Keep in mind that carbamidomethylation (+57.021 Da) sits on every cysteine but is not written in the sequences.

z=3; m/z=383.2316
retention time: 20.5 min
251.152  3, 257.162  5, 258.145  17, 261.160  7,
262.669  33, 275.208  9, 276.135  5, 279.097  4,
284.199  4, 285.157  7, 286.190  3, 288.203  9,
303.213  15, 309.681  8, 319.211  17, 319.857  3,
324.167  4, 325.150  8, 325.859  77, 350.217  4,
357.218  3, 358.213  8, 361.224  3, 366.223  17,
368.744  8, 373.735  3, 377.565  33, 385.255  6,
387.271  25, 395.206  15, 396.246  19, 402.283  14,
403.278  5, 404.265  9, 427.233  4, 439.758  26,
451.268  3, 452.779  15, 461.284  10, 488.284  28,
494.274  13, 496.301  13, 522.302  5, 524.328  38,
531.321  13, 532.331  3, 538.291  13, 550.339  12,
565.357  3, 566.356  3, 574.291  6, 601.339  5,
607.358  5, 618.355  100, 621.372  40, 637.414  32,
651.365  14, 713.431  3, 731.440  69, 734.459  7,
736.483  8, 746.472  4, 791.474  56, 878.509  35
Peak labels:
m/z 275.208: y2
m/z 357.218: b4
m/z 385.255: y3-H2O
m/z 396.246: y7++
m/z 452.779: y8++
m/z 496.301: y9++
m/z 550.339: y4
m/z 621.372: y5
m/z 734.459: y6
m/z 791.474: y7
Best candidate: GVSLGIAFQKK (confident, 99%)
Elemental formula: C53H90N14O14 | Monoisotopic mass: 1146.6761 Da | Precursor mass error: -2.7 ppm | Intensity explained: 18% | Bond coverage: 7 of 10 | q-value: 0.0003 | Species: Myxococcus xanthus | Neutral mass: 1146.673 Da

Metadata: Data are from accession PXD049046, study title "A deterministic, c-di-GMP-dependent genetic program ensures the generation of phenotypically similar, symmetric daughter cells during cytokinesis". Sample: Myxococcus xanthus. The sample: material: cells; treatment: biotin 100 µM and cephalexin 35 µg/ml; time: 4 h; medium: 1% CTT liquid medium; extract: streptavidin enrichment of biotinylated proteins, on-bead tryptic digest. Proteins were digested with trypsin. MS instrument: Orbitrap Exploris 480 | fragmentation: HCD.